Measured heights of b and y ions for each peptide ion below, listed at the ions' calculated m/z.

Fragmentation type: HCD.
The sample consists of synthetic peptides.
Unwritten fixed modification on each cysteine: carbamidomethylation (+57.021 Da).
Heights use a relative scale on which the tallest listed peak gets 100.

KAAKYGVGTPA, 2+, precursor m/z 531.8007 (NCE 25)
187.1077 100 y(2)
200.1394 2 b(2)
271.1765 1 b(3)
288.1554 3 y(3)
345.1768 1 y(4)
399.2714 3 b(4)
438.7505 5 b(9)++
487.2769 6 b(10)++
501.2667 2 y(6)
562.3348 2 b(5)
664.3301 2 y(7)
718.4246 7 b(7)
775.4461 3 b(8)
792.4250 1 y(8)
863.4622 7 y(9)
876.4938 71 b(9)
934.4993 11 y(10)

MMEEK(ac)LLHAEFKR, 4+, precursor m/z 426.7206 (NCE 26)
175.1190 23 y(1)
225.6448 33 y(3)++
263.0883 19 b(2)
263.1452 1 y(6)+++
300.8398 2 y(7)+++
303.2139 8 y(2)
325.6847 9 y(5)++
338.5345 1 y(8)+++
392.1308 6 b(3)
394.2141 100 y(6)++
395.2364 22 y(9)+++
438.2506 5 y(10)+++
450.2823 16 y(3)
450.7561 89 y(7)++
481.2648 3 y(11)+++
507.2982 95 y(8)++
521.1735 7 b(4)
524.9449 37 y(12)+++
579.3250 21 y(4)
592.3510 71 y(9)++
650.3621 58 y(5)
656.8723 94 y(10)++
691.2789 5 b(5)
721.3936 86 y(11)++
787.4210 26 y(6)
900.5050 12 y(7)
1013.5891 6 y(8)

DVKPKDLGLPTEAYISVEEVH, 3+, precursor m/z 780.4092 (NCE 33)
156.0768 100 y(1)
215.1026 9 b(2)
255.1452 31 y(2)
343.1976 3 b(3)
384.1878 13 y(3)
398.7318 1 b(7)++
440.2504 1 b(4)
483.7846 2 b(9)++
513.2303 19 y(4)
532.3110 2 b(10)++
568.3453 2 b(5)
582.8348 3 b(11)++
612.2988 16 y(5)
647.3561 10 b(12)++
682.8746 11 b(13)++
683.3723 11 b(6)
687.3328 11 y(12)++
699.3308 54 y(6)
764.4063 3 b(14)++
772.3856 2 y(14)++
796.4564 3 b(7)
812.4149 28 y(7)
853.4778 5 b(8)
966.5618 32 b(9)
975.4782 16 y(8)
1046.5153 9 y(9)
1175.5579 4 y(10)
1276.6056 3 y(11)
1364.7421 2 b(13)
1373.6583 2 y(12)

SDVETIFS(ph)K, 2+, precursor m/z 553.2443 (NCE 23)
147.1128 17 y(1)
203.0663 86 b(2)
302.1347 73 b(3)
314.1112 14 y(2)
431.1772 37 b(4)
452.2148 44 y(7)++
461.1796 26 y(3)
532.2249 12 b(5)
574.2637 27 y(4)
675.3113 100 y(5)
792.3774 8 b(7)
804.3539 72 y(6)
903.4223 74 y(7)